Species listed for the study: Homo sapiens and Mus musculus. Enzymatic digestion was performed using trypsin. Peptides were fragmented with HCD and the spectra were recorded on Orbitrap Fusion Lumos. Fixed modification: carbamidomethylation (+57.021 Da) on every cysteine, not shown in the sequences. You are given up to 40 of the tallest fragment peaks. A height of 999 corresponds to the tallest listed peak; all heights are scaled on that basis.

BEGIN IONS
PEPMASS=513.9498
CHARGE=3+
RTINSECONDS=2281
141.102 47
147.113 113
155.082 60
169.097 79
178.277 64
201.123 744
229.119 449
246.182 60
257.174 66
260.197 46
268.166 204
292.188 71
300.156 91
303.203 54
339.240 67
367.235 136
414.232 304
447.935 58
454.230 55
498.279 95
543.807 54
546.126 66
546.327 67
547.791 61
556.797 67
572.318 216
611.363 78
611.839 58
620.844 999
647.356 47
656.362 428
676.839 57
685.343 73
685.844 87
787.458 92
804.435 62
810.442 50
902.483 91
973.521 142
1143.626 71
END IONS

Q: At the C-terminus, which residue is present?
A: K = lysine.

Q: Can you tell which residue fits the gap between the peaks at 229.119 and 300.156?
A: The gap is 71.037, which matches alanine (A), residue mass 71.037.

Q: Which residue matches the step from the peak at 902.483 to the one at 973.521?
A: The gap is 71.038, which matches alanine (A), residue mass 71.037.

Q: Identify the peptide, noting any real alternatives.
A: DLAPGIADSLRHFK
Confidence: 99%

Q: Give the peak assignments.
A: 147.113 is y1, 787.458 is y6, 902.483 is y7, 973.521 is y8, 543.807 is y9 2+, 1143.626 is y10, 572.318 is y10 2+, 620.844 is y11 2+, 414.232 is y11 3+, 656.362 is y12 2+, 229.119 is b2, 300.156 is b3, 454.230 is b5, 611.839 is y11-H2O 2+, 647.356 is y12-H2O 2+, 201.123 is a2, 141.102 is int(AP-CO), 155.082 is int(PG), 169.097 is int(AP), 268.166 is int(PGI)